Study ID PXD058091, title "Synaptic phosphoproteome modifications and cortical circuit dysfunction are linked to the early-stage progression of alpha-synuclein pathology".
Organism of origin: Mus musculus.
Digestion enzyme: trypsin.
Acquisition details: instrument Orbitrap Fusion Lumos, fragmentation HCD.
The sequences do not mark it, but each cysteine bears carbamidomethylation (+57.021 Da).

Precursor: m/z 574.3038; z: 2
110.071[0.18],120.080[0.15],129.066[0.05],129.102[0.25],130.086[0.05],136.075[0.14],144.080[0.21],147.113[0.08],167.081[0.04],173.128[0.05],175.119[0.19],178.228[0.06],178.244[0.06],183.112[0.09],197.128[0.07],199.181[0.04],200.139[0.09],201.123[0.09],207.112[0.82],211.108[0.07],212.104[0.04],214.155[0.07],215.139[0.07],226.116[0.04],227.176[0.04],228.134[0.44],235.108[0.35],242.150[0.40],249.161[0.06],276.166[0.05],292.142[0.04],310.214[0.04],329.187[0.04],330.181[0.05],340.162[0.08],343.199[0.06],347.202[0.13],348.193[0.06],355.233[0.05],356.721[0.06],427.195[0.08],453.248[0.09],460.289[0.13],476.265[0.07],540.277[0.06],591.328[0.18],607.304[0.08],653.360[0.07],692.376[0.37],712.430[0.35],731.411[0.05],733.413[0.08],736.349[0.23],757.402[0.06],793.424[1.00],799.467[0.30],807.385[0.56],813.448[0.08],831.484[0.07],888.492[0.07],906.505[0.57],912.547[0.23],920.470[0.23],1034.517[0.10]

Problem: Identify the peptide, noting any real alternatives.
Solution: INIAEMAVMR
Est. probability: 99%

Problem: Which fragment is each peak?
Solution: {"175.119": "y1", "476.265": "y4", "607.304": "y5", "736.349": "y6", "807.385": "y7", "920.470": "y8", "1034.517": "y9", "228.134": "b2", "211.108": "b2-NH3", "200.139": "a2"}
Apparently also in the isolation window: SFLSPNQILK, charge 2, m/z 573.83; its peaks: y1 147.113, b2 235.108, b3 348.193, y6 712.430, y7 799.467, y8 912.547